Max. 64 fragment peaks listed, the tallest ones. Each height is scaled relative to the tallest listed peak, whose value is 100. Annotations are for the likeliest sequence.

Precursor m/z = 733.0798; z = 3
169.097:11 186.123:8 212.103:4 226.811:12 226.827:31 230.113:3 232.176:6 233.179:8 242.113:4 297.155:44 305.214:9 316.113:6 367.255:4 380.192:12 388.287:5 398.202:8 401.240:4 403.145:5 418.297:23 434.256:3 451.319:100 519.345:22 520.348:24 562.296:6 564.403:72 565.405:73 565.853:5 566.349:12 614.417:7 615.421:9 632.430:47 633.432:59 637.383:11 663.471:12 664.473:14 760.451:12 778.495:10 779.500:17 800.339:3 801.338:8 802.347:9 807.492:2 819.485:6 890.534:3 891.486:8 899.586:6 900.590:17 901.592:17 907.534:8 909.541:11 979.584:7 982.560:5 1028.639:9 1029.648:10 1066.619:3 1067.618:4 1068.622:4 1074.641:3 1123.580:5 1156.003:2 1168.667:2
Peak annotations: cleaved tag (305.214), b1 (434.256), y1 (451.319), y2 (566.349), y3 (637.383), b4 (760.451), y5 (807.492), b5 (891.486), y8 (1074.641), b7 (1123.580)
Assignment: (+304.21)-EVVQMMTPAVVAAN(+0.98)K(+304.21) - very high, 99%
Modifications: a TMTpro tag on the N-terminus, deamidation on N14 and a TMTpro tag on K15
Elemental formula: C84[13C]14H167N19[15N]4O28S2
Precursor error: +1.5 ppm
Bonds covered: 8 of 14
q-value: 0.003
Protein's organism: Bdellovibrio bacteriovorus

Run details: Peptides were produced with trypsin as the protease. Spectra from Orbitrap Fusion Lumos.